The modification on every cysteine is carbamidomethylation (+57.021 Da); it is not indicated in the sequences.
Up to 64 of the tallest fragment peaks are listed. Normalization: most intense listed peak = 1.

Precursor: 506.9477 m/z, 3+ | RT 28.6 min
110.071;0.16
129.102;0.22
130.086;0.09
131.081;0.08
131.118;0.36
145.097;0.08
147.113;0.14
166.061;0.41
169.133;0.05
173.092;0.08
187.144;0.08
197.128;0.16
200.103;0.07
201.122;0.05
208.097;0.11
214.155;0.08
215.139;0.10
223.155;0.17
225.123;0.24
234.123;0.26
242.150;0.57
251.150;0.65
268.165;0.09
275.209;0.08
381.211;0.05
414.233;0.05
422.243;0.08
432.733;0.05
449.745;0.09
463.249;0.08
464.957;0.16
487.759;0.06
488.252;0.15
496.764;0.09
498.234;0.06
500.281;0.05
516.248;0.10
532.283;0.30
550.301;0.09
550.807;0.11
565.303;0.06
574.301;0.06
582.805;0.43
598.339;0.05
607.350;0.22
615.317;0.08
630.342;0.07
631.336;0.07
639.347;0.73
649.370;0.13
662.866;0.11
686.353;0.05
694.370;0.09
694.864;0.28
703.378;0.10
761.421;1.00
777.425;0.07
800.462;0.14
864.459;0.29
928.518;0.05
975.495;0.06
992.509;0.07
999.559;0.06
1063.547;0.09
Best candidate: LQLTAQSQVQM[Oxidation]KK
Assignment confidence: 99%
Other contenders: none
Modified residues: oxidation on M11
Theoretical neutral mass: 1517.8236 Da
Mass error: -1.5 ppm
Cleavages seen: 12 of 12
Measured neutral mass: 1517.821 Da
Peak assignments:
- y1-H2O, 129.102
- y1-NH3, 130.086
- TA-CO internal, 145.097
- y1, 147.113
- TA internal, 173.092
- LT-CO internal, 187.144
- LT-H2O internal, 197.128
- AQ internal, 200.103
- a2, 214.155
- LT internal, 215.139
- b2-NH3, 225.123
- b2, 242.150
- y2, 275.209
- QLTA internal, 414.233
- y3, 422.243
- y7²⁺, 432.733
- y8-H2O²⁺, 487.759
- y8-NH3²⁺, 488.252
- y8²⁺, 496.764
- y9-CH4SO²⁺, 500.281
- y9²⁺, 532.283
- y4, 550.301
- y10-CH4SO²⁺, 550.807
- y10²⁺, 582.805
- y11-CH4SO²⁺, 607.350
- y11-H2O²⁺, 630.342
- y11²⁺, 639.347
- y5, 649.370
- y12-H2O²⁺, 694.370
- y12-NH3²⁺, 694.864
- y12²⁺, 703.378
- y6, 777.425
- y7-CH4SO, 800.462
- y7, 864.459
- y8-CH4SO, 928.518
- y8-NH3, 975.495
- y8, 992.509
- y9-CH4SO, 999.559
- y9, 1063.547

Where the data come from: Sample from Homo sapiens. enzyme=trypsin. Precursors were fragmented using HCD.